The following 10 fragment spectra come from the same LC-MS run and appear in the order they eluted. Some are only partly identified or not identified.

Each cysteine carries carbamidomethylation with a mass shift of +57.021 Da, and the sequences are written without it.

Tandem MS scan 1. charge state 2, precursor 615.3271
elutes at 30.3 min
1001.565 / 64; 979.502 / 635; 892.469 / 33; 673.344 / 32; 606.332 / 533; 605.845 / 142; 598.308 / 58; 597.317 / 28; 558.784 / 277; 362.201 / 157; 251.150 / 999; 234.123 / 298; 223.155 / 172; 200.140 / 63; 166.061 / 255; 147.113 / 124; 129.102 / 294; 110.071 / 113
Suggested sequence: LHSTQSTISQK
Match confidence: firm, 99%
Assigned peaks:
  251.150 b2
  979.502 y9
  129.102 y1-H2O
  558.784 y10 2+
  223.155 a2
  362.201 y3
  147.113 y1
  110.071 immonium H
  892.469 y8

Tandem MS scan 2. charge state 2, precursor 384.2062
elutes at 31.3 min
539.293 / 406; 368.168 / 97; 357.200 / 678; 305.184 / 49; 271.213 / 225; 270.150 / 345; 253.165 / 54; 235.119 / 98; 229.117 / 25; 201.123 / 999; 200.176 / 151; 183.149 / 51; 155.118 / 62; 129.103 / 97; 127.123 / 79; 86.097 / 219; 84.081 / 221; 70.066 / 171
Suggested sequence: DLPHASK
Match confidence: tentative, 55%
Next best: something unlisted [tentative, 45%]
Assigned peaks:
  201.123 a2
  539.293 y5
  270.150 y5 2+
  84.081 immonium K-NH3
  86.097 immonium L/I
  70.066 immonium P
  235.119 int PH
  129.103 y1-H2O
  305.184 y3
  229.117 b2

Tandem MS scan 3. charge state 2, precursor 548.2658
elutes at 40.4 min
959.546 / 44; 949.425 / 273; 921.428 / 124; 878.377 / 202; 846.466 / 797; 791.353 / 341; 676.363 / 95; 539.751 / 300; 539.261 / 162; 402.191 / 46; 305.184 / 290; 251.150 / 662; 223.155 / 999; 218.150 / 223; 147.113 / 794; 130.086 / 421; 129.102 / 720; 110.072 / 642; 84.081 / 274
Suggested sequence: NRMPYESAK
Match confidence: firm, 99%
Assigned peaks:
  147.113 y1
  129.102 y1-H2O
  130.086 y1-NH3
  791.353 b6
  539.751 prec-NH3 2+
  305.184 y3
  84.081 immonium K-NH3
  949.425 b8
  218.150 y2
  878.377 b7
  539.261 prec-H2O 2+
  921.428 a8
  402.191 b3

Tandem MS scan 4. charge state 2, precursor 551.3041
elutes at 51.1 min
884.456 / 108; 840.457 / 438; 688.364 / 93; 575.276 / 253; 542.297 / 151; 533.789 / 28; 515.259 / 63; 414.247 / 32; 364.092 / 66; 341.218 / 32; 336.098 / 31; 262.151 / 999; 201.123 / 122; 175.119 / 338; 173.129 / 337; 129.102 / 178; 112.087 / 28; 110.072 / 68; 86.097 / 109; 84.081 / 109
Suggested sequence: SLGRIPSESR
Match confidence: firm, 99%
Assigned peaks:
  262.151 y2
  840.457 b8
  175.119 y1
  173.129 a2
  575.276 y5
  542.297 prec-H2O 2+
  201.123 b2
  86.097 immonium L/I
  884.456 y8-NH3
  688.364 y6
  414.247 b4
  112.087 immonium R-NH3

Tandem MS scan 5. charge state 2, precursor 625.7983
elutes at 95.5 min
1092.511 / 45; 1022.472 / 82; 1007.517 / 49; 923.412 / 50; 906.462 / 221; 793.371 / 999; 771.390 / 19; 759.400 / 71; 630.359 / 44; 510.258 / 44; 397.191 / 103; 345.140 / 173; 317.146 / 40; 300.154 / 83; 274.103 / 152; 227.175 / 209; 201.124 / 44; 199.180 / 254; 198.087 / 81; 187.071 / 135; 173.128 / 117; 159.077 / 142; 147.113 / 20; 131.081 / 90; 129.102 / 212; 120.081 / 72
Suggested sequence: ASGELPADFSEK
Match confidence: good, 90%
Assigned peaks:
  793.371 y7
  906.462 y8
  129.102 y1-H2O
  345.140 b4
  274.103 int SGE
  159.077 b2
  187.071 int GE
  397.191 y7 2+
  131.081 a2
  300.154 int GEL
  198.087 b3-H2O
  120.081 immonium F
  1092.511 y10
  510.258 y4
  317.146 a4
  147.113 y1

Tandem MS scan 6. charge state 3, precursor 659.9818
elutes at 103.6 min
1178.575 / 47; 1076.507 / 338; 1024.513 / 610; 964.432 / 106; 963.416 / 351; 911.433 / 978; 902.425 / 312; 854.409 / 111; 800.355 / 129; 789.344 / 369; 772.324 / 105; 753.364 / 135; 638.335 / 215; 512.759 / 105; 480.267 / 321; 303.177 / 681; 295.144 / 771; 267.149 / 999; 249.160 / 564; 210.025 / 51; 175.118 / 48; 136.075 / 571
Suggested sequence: LYEGEHAYILQNEDQR
Match confidence: good, 90%
Assigned peaks:
  303.177 y2
  136.075 immonium Y
  249.160 a2
  789.344 y6
  963.416 b8
  1076.507 b9
  902.425 y7
  800.355 b7
  772.324 y6-NH3
  175.118 y1
  1178.575 y9

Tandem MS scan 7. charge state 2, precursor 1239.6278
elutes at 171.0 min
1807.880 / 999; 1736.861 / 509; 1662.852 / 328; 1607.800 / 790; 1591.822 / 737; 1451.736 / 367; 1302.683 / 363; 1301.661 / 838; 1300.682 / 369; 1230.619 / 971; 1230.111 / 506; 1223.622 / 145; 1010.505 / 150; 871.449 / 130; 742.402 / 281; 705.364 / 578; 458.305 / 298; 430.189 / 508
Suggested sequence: TEQALKAEGVEVNVGTFPFAASGR
Match confidence: good, 90%
Assigned peaks:
  1807.880 y18
  1230.619 prec-H2O 2+
  1607.800 y16
  705.364 y7
  1736.861 y17
  430.189 b4
  1451.736 y14
  742.402 b7
  1010.505 y10
  1223.622 y12
  871.449 b8

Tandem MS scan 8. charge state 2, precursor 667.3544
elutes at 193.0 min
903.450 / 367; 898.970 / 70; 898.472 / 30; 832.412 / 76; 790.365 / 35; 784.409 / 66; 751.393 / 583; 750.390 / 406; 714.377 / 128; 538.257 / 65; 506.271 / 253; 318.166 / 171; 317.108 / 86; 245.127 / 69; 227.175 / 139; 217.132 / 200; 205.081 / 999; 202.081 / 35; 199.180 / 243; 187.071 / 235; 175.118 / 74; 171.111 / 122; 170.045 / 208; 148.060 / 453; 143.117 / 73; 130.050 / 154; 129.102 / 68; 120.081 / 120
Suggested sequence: LLDAAGYQALIGE
Match confidence: firm, 99%
Assigned peaks:
  205.081 y2
  148.060 y1
  903.450 b9
  199.180 a2
  187.071 y2-H2O
  318.166 y3
  130.050 y1-H2O
  227.175 b2
  171.111 int IG
  832.412 b8
  143.117 int IG-CO

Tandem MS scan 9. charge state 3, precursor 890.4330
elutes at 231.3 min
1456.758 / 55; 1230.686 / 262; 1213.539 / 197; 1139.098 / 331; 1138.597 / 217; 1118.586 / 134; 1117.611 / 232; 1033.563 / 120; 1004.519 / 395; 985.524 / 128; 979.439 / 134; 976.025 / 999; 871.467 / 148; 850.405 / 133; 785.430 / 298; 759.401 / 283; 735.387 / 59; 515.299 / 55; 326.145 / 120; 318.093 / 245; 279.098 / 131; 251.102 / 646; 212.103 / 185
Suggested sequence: DYDPNNPGNILFYFKQEVTAPAR
Match confidence: good, 90%
Assigned peaks:
  976.025 y17 2+
  251.102 a2
  1139.098 y20 2+ isotope
  785.430 y13 2+
  759.401 y20 3+
  1138.597 y20 2+
  1213.539 b11
  212.103 int PN
  871.467 y8
  279.098 b2
  326.145 int PNN
  515.299 y5
  1456.758 y12

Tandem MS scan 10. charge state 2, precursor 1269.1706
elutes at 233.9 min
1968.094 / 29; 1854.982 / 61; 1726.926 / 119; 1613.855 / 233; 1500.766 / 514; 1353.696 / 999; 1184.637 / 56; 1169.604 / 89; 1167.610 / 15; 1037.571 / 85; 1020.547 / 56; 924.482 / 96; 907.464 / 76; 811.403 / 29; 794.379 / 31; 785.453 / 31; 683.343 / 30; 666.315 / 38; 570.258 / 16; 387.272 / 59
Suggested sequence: NAGQQALQLLFPSPASESPVDLVR
Match confidence: good, 90%
Assigned peaks:
  1353.696 y13
  1500.766 y14
  1613.855 y15
  1726.926 y16
  924.482 b9
  1169.604 y11
  1037.571 b10
  907.464 b9-NH3
  1854.982 y17
  387.272 y3
  1020.547 b10-NH3
  1184.637 b11
  666.315 b7-NH3
  794.379 b8-NH3
  785.453 y7
  683.343 b7
  811.403 b8
  1968.094 y18
  570.258 b6
  1167.610 b11-NH3

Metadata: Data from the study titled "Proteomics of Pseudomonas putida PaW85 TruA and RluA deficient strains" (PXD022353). Sampled organism(s): Pseudomonas putida KT2440. Experimental condition: strain: PaW85 (KT2440 isogenic); material: whole cells; genotype: wild type; medium: M9 glucose + casamino acids; time: mid-log phase. Peptides were generated by digestion with trypsin. MS used: LTQ Orbitrap XL.